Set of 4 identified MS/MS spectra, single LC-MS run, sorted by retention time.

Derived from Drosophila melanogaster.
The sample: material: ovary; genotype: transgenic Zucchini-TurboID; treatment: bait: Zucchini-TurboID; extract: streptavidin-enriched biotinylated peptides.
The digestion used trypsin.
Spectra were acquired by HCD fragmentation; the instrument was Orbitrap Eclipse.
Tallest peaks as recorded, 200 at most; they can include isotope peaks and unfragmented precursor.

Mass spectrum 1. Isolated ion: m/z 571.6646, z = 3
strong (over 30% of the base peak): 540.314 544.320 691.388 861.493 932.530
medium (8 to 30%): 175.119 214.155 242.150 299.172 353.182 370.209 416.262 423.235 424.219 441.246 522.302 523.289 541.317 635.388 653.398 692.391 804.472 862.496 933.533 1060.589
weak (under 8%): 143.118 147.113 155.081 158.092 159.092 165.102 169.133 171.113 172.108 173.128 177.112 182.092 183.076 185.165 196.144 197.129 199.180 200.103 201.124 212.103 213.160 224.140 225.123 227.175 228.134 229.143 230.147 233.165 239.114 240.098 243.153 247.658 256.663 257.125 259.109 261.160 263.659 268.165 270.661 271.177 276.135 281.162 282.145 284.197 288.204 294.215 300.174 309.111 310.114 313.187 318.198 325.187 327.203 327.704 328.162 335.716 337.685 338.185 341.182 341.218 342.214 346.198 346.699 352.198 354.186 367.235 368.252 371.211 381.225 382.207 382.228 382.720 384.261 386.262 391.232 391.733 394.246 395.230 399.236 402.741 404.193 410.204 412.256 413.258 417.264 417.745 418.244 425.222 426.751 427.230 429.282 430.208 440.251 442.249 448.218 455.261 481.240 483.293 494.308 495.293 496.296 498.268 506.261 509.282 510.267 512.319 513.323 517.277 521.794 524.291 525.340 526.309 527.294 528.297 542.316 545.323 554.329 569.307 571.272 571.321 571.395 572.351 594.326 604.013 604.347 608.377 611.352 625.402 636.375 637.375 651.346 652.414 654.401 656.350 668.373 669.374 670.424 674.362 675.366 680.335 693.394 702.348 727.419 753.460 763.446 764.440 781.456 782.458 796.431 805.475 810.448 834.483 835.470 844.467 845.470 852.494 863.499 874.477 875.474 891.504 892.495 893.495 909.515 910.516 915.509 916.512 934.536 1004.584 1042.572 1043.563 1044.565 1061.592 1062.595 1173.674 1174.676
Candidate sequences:
1. QIQAVIQAGIFQQLR (prob. 0.99)
Matched intensity: 84%
Bond coverage: 13 of 14
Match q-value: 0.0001
Measured neutral mass: 1711.972 Da
Assigned peaks: 143.118 internal-AV-CO, 158.092 y(1)-NH3, 171.113 internal-AV, 172.108 internal-QA-CO, 175.119 y(1), 185.165 internal-VI-CO, 200.103 internal-QA, 213.160 internal-VI, 214.155 a(2), 224.140 b(2)-H2O, 225.123 b(2)-NH3, 233.165 internal-IF-CO, 242.150 b(2), 243.153 b(2) M+1, 257.125 internal-QQ, 261.160 internal-IF, 271.177 y(2)-NH3, 276.135 internal-FQ, 284.197 internal-AVI, 288.204 y(2), 299.172 internal-QAV, 300.174 internal-QAV M+1, 313.187 internal-IQA, 337.685 y(5)-NH3++, 338.185 y(5)-NH3++ M+1, 341.218 internal-VIQ, 342.214 a(3), 346.198 y(5)++, 346.699 y(5)++ M+1, 352.198 b(3)-H2O, 353.182 b(3)-NH3, 354.186 b(3)-NH3 M+1, 370.209 b(3), 371.211 b(3) M+1, 399.236 y(3)-NH3, 402.741 y(6)++, 404.193 internal-FQQ, 412.256 internal-IQAV, 413.258 internal-IQAV M+1, 416.262 y(3), 417.264 y(3) M+1, 423.235 b(4)-H2O, 424.219 b(4)-NH3, 425.222 b(4)-NH3 M+1, 441.246 b(4), 442.249 b(4) M+1, 512.319 a(5), 513.323 a(5) M+1, 517.277 internal-IFQQ, 522.302 b(5)-H2O, 523.289 b(5)-NH3, 524.291 b(5)-NH3 M+1, 526.309 y(4)-H2O, 527.294 y(4)-NH3, 528.297 y(4)-NH3 M+1, 540.314 b(5), 541.317 b(5) M+1, 542.316 b(5) M+2, 544.320 y(4), 545.323 y(4) M+1, 625.402 a(6), 635.388 b(6)-H2O, 636.375 b(6)-NH3, 637.375 b(6)-NH3 M+1, 653.398 b(6), 654.401 b(6) M+1, 674.362 y(5)-NH3, 675.366 y(5)-NH3 M+1, 691.388 y(5), 692.391 y(5) M+1, 693.394 y(5) M+2, 753.460 a(7), 763.446 b(7)-H2O, 781.456 b(7), 782.458 b(7) M+1, 804.472 y(6), 805.475 y(6) M+1, 834.483 b(8)-H2O, 835.470 b(8)-NH3, 844.467 y(7)-NH3, 845.470 y(7)-NH3 M+1, 852.494 b(8), 861.493 y(7), 862.496 y(7) M+1, 863.499 y(7) M+2, 891.504 b(9)-H2O, 892.495 b(9)-NH3, 893.495 b(9)-NH3 M+1, 909.515 b(9), 910.516 b(9) M+1, 915.509 y(8)-NH3, 916.512 y(8)-NH3 M+1, 932.530 y(8), 933.533 y(8) M+1, 934.536 y(8) M+2, 1004.584 b(10)-H2O, 1043.563 y(9)-NH3, 1044.565 y(9)-NH3 M+1, 1060.589 y(9), 1061.592 y(9) M+1, 1062.595 y(9) M+2, 1173.674 y(10), 1174.676 y(10) M+1

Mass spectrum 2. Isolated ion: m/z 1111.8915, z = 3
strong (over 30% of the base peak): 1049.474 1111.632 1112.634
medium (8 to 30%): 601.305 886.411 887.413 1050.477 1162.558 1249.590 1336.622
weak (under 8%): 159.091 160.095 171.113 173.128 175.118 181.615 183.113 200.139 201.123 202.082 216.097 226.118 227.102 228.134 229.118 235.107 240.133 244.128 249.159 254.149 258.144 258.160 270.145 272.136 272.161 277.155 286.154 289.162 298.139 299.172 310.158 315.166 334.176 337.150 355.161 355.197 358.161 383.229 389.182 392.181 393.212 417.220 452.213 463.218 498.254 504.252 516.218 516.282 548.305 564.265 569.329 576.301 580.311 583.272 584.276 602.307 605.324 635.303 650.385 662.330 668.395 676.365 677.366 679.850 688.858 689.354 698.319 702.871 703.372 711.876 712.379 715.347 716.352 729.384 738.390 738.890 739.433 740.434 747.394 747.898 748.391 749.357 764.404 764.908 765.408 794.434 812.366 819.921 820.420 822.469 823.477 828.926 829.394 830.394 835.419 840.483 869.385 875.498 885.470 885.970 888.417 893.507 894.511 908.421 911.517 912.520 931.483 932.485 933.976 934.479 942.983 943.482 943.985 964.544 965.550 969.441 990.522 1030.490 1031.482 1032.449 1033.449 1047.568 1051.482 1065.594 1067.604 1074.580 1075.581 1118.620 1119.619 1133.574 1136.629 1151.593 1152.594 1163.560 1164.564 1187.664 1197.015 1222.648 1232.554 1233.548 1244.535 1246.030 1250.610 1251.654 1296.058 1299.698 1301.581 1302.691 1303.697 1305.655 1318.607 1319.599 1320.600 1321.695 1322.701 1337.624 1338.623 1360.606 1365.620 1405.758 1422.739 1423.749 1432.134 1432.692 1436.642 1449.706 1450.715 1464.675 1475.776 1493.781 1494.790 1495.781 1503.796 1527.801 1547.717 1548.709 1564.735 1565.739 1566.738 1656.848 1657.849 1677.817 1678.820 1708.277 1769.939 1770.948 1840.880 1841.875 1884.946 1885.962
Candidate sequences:
1. VEEPQPEKLTVATAYLDLSSIYGNNPSQNR (prob. 0.99)
Matched intensity: 58%
Bond coverage: 22 of 29
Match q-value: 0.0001
Measured neutral mass: 3332.653 Da
Assigned peaks: 171.113 internal-VA, 175.118 y(1), 201.123 a(2), 216.097 internal-SQ, 226.118 internal-PQ, 227.102 internal-EP, 229.118 b(2), 235.107 internal-AY, 240.133 internal-EK-H2O, 244.128 internal-ATA, 249.159 internal-YL-CO, 254.149 internal-TVA-H2O, 258.144 internal-EK, 272.136 y(2)-NH3, 272.161 internal-TVA, 277.155 internal-YL, 289.162 y(2), 334.176 internal-IYG, 337.150 internal-EPQ-H2O, 355.161 internal-EPQ, 355.197 internal-PEK, 358.161 b(3), 392.181 internal-YLD, 417.220 y(3), 452.213 internal-EPQP, 463.218 internal-AYLD, 504.252 y(4), 569.329 internal-PEKLT, 576.301 b(10)++, 580.311 internal-PQPEK, 583.272 b(5), 584.276 b(5) M+1, 601.305 y(5), 602.307 y(5) M+1, 668.395 internal-PEKLTV, 698.319 y(6)-NH3, 702.871 b(13)-H2O++, 703.372 b(13)-H2O++ M+1, 711.876 b(13)++, 712.379 b(13)++ M+1, 715.347 y(6), 716.352 y(6) M+1, 738.390 b(14)-H2O++, 738.890 b(14)-H2O++ M+1, 747.394 b(14)++, 747.898 b(14)++ M+1, 812.366 y(7)-NH3, 819.921 b(15)-H2O++, 820.420 b(15)-NH3++, 828.926 b(15)++, 829.394 y(7), 830.394 y(7) M+1, 869.385 y(8)-NH3, 885.470 b(16)++, 885.970 b(16)++ M+1, 886.411 y(8), 887.413 y(8) M+1, 888.417 y(8) M+2, 933.976 b(17)-H2O++, 934.479 b(17)-H2O++ M+1, 942.983 b(17)++, 943.482 b(17)++ M+1, 943.985 b(17)++ M+2, 990.522 b(18)-H2O++, 1032.449 y(9)-NH3, 1033.449 y(9)-NH3 M+1, 1049.474 y(9), 1050.477 y(9) M+1, 1051.482 y(9) M+2, 1133.574 b(10)-H2O, 1151.593 b(10), 1152.594 b(10) M+1, 1162.558 y(10), 1163.560 y(10) M+1, 1164.564 y(10) M+2, 1232.554 y(11)-NH3, 1233.548 y(11)-NH3 M+1, 1249.590 y(11), 1318.607 y(12)-H2O, 1319.599 y(12)-NH3, 1320.600 y(12)-NH3 M+1, 1321.695 b(12), 1322.701 b(12) M+1, 1336.622 y(12), 1337.624 y(12) M+1, 1338.623 y(12) M+2, 1422.739 b(13), 1423.749 b(13) M+1, 1449.706 y(13), 1450.715 y(13) M+1, 1475.776 b(14)-H2O, 1493.781 b(14), 1494.790 b(14) M+1, 1495.781 b(14) M+2, 1547.717 y(14)-NH3, 1548.709 y(14)-NH3 M+1, 1564.735 y(14), 1565.739 y(14) M+1, 1566.738 y(14) M+2, 1656.848 b(15), 1657.849 b(15) M+1, 1677.817 y(15), 1678.820 y(15) M+1, 1769.939 b(16), 1770.948 b(16) M+1, 1840.880 y(16), 1841.875 y(16) M+1, 1884.946 b(17), 1885.962 b(17) M+1

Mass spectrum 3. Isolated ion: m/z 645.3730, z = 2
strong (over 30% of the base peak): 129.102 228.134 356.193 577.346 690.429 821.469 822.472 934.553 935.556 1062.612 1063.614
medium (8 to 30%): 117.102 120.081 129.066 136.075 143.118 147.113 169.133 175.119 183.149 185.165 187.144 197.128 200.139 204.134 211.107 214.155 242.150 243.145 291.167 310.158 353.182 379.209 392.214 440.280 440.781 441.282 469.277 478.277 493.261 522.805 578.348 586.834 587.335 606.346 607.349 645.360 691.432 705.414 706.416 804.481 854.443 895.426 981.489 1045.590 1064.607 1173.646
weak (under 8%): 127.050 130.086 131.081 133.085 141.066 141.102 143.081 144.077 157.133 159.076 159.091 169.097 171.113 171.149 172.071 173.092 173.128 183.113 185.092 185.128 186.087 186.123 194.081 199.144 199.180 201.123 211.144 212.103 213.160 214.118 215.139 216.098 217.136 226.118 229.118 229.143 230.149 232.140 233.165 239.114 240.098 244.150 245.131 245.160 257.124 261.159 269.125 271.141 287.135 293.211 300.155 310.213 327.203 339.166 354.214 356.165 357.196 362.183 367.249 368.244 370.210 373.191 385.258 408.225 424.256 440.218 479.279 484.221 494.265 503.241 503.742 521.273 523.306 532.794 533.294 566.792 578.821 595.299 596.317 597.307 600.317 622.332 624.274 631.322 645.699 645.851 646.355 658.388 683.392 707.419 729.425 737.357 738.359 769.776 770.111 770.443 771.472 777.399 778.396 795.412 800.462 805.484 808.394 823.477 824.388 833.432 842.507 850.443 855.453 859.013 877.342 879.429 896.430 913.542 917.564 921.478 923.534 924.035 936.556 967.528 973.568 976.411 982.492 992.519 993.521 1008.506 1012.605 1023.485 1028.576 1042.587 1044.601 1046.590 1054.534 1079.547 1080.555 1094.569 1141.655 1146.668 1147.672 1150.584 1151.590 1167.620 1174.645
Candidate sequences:
1. VQQLMIVVFGR (prob. 0.99)
Matched intensity: 45%
Bond coverage: 9 of 10
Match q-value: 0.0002
Measured neutral mass: 1288.731 Da
Assigned peaks: 120.081 immonium F, 171.149 internal-VV-CO, 175.119 y(1), 185.165 internal-IV-CO, 199.144 internal-VV, 200.139 a(2), 211.107 b(2)-NH3, 213.160 internal-IV, 214.155 internal-QL-CO, 217.136 internal-LM-CO, 228.134 b(2), 232.140 y(2), 242.150 internal-QL, 245.131 internal-LM, 257.124 internal-QQ, 339.166 b(3)-NH3, 356.193 b(3), 357.196 b(3) M+1, 362.183 y(3)-NH3, 370.210 internal-QQL, 373.191 internal-QLM, 379.209 y(3), 441.282 a(4), 469.277 b(4), 478.277 y(4), 479.279 y(4) M+1, 577.346 y(5), 578.348 y(5) M+1, 600.317 b(5), 690.429 y(6), 691.432 y(6) M+1, 821.469 y(7), 822.472 y(7) M+1, 823.477 y(7) M+2, 934.553 y(8), 935.556 y(8) M+1, 936.556 y(8) M+2, 1045.590 y(9)-NH3, 1046.590 y(9)-NH3 M+1, 1062.612 y(9), 1063.614 y(9) M+1, 1173.646 y(10)-NH3, 1174.645 y(10)-NH3 M+1
Probably mixed in: GAGTIDASHAAAIAAVEAATKAKASAIVVITTSGK, charge 5, m/z 645.36; its peaks: 129.066 b(2), 147.113 y(1), 186.087 b(3), 204.134 y(2), 287.135 b(4), 291.167 y(3), 392.214 y(4), 493.261 y(5), 606.346 y(6), 705.414 y(7), 804.481 y(8), 917.564 y(9), 1023.485 b(12), 1146.668 y(12)

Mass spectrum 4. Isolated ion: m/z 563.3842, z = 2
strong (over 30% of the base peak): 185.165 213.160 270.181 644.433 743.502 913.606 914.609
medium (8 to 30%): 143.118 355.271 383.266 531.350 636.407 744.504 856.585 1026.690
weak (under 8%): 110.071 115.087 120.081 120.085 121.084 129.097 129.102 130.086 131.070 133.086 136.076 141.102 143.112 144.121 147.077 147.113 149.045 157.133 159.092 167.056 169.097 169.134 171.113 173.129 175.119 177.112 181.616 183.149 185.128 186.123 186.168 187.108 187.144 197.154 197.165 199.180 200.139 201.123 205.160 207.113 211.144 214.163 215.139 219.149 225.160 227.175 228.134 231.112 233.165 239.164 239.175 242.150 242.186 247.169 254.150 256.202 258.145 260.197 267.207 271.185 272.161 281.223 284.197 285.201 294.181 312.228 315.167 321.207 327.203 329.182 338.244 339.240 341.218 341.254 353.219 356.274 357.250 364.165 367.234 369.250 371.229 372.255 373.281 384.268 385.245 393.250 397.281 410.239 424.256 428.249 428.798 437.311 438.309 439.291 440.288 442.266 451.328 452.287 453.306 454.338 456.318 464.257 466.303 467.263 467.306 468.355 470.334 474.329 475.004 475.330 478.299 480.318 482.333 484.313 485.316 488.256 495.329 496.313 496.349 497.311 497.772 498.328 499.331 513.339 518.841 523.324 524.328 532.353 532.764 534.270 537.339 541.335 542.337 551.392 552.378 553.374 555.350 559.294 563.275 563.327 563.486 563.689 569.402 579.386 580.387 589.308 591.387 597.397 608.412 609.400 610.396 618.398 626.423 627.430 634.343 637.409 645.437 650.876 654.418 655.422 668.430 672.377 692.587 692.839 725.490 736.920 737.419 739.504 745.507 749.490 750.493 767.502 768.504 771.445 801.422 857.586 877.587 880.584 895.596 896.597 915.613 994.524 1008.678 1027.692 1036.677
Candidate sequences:
1. VLGIVLGTLIK (prob. 0.99)
Matched intensity: 76%
Bond coverage: 10 of 10
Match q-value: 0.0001
Measured neutral mass: 1124.754 Da
Assigned peaks: 129.102 y(1)-H2O, 130.086 y(1)-NH3, 143.118 internal-LG-CO, 144.121 internal-LG-CO M+1, 147.113 y(1), 171.113 internal-LG, 185.165 a(2), 186.168 a(2) M+1, 187.144 internal-TL-CO, 199.180 internal-LI-CO, 213.160 b(2), 214.163 b(2) M+1, 215.139 internal-TL, 227.175 internal-LI, 242.186 a(3), 254.150 internal-LGT-H2O, 260.197 y(2), 270.181 b(3), 271.185 b(3) M+1, 272.161 internal-LGT, 284.197 internal-LGI, 285.201 internal-LGI M+1, 355.271 y(3)-H2O, 356.274 y(3)-H2O M+1, 371.229 internal-VLGT, 372.255 y(7)++, 373.281 y(3), 383.266 b(4), 384.268 b(4) M+1, 385.245 internal-LGTL, 428.798 y(8)++, 454.338 a(5), 456.318 y(4)-H2O, 474.329 y(4), 475.330 y(4) M+1, 482.333 b(5), 513.339 y(5)-H2O, 531.350 y(5), 532.353 y(5) M+1, 626.423 y(6)-H2O, 627.430 y(6)-H2O M+1, 644.433 y(6), 645.437 y(6) M+1, 725.490 y(7)-H2O, 743.502 y(7), 744.504 y(7) M+1, 745.507 y(7) M+2, 856.585 y(8), 857.586 y(8) M+1, 895.596 y(9)-H2O, 896.597 y(9)-H2O M+1, 913.606 y(9), 914.609 y(9) M+1, 915.613 y(9) M+2, 1008.678 y(10)-H2O, 1026.690 y(10), 1027.692 y(10) M+1